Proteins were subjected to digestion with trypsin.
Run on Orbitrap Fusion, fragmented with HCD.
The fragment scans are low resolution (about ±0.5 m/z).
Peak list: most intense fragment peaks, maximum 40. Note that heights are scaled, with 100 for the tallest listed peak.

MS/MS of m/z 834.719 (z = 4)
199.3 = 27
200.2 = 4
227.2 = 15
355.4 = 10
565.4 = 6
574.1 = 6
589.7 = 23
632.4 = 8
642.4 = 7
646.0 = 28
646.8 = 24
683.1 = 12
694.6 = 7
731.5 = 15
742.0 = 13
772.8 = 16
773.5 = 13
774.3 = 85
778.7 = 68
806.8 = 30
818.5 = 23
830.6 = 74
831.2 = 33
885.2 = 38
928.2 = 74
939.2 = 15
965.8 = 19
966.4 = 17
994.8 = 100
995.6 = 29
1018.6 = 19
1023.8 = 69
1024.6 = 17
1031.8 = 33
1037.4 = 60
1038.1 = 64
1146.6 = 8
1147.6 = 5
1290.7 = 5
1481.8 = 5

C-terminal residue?
Lysine, symbol K.

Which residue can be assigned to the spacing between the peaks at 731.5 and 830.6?
The distance between the peaks is 99.1, which fits the residue mass of valine (V), 99.1.

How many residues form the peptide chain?
Its length is 30 residues.

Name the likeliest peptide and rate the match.
LLQSLESLHRIPSAPVIPTHQTSVTTERPK (confidence 0.99)

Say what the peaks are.
m/z 994.8: y27^3
m/z 830.6: y7
m/z 928.2: b17^2 or y25^3
m/z 1023.8: y19^2
m/z 1037.4: y28^3
m/z 885.2: y24^3
m/z 1031.8: b28^3
m/z 646.0: b11^2
m/z 199.3: a2
m/z 818.5: y22^3
m/z 589.7: b10^2
m/z 965.8: y26^3
m/z 1018.6: y9
m/z 966.4: y18-18^2 or y18-17^2
m/z 772.8: y21^3
m/z 227.2: b2
m/z 731.5: y6
m/z 773.5: b14^2 or b21^3
m/z 683.1: y19^3
m/z 355.4: b3
m/z 1146.6: y10
m/z 694.6: b12^2
m/z 642.4: y11^2
m/z 565.4: y15^3
m/z 574.1: y10^2
m/z 1481.8: y13
m/z 1147.6: y10+i
m/z 1290.7: b11

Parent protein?
Oxysterol-binding protein (Osbpl7, A2A716), residues 209 to 238.